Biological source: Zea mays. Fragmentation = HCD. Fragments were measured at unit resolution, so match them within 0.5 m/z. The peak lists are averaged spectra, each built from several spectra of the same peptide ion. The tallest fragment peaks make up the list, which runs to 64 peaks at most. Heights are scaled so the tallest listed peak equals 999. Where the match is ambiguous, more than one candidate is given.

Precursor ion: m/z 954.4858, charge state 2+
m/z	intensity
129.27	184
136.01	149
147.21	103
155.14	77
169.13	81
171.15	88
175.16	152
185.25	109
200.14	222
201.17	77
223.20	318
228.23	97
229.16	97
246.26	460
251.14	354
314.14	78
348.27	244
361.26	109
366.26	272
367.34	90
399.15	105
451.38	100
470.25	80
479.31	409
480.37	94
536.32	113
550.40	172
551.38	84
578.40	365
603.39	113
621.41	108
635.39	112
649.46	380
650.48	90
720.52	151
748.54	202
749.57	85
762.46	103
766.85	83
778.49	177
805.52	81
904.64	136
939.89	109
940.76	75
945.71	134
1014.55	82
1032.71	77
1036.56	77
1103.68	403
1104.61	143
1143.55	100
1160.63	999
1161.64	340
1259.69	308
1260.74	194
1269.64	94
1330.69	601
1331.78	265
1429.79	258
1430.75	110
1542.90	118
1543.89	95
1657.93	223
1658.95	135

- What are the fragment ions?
  175.16 -> y1 +R, 246.26 -> y2 +A, 361.26 -> y3 +D, 762.46 -> y8, 1103.68 -> y11 +PML, 1160.63 -> y12 +G, 1259.69 -> y13 +V, 1330.69 -> y14 +A, 1429.79 -> y15 +V, 1542.90 -> y16 +L, 1657.93 -> y17 +D, 251.14 -> b2 +HL, 366.26 -> b3 +D, 479.31 -> b4 +L, 578.40 -> b5 +V, 649.46 -> b6 +A, 748.54 -> b7 +V, 805.52 -> b8 +G, 228.23 -> y2-18, 229.16 -> y2-17, 1143.55 -> y12-17, 348.27 -> b3-18, 223.20 -> a2, 451.38 -> a4, 550.40 -> a5, 621.41 -> a6, 720.52 -> a7, 945.71 -> precursor-18(2+), 367.34 -> b3 13C, 480.37 -> b4 13C, 650.48 -> b6 13C, 749.57 -> b7 13C, 1104.61 -> y11 13C, 1161.64 -> y12 13C, 1260.74 -> y13 13C, 1331.78 -> y14 13C, 1430.75 -> y15 13C, 1543.89 -> y16 13C, 1658.95 -> y17 13C

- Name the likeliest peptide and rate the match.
  HLDLVAVGPMLGASADDAR
ID confidence: 99%

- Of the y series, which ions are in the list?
  y1, y2, y3, y8, y11, y12, y13, y14, y15, y16 and y17.